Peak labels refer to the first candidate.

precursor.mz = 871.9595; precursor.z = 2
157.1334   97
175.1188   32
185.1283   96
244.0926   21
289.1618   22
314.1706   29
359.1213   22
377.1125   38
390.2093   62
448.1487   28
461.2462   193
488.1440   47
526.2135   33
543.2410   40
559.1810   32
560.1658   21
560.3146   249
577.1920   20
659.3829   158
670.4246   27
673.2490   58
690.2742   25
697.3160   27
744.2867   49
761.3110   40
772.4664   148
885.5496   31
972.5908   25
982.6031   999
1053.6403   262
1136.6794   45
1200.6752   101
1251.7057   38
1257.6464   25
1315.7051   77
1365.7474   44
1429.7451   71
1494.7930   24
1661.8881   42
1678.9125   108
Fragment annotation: a2 157.13, y1 175.12, b2 185.13, internal-EN 244.09, y2 289.16, b3 314.17, internal-END 359.12, internal-NDM[Oxidation] 377.11, y3 390.21, internal-NDM[Oxidation]A 448.15, y4 461.25, b5-NH3 526.21, b5 543.24, y5 560.31, y6 659.38, b6-NH3 673.25, b6 690.27, b7-CH4SO 697.32, b7-NH3 744.29, b7 761.31, y7 772.47, y8 885.55, y9 982.60, y10 1053.64, y11-CH4SO 1136.68, y11 1200.68, y12-CH4SO 1251.71, y12 1315.71, y13-CH4SO 1365.75, y13 1429.75, y14-CH4SO 1494.79
Best hit: ALENDM[Oxidation]APILVVATNR
Match confidence: high, 99%
PTMs: oxidation on M6
Intensity explained: 90%
Backbone bonds with an ion: 14 of 15
Measured neutral mass: 1741.904 Da

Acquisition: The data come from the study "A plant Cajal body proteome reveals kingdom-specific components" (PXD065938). Sample: Nicotiana benthamiana. Sample conditions: material: leaf nuclear fractions and isolated Cajal bodies; extract: fluorescence-activated sorted nuclei and particles, crosslink reversed; method: label-free, Orbitrap Exploris 480, top20 HCD; pooled peak list. Protease: trypsin. Charge deconvolution was applied to those fragments whose charge was readable.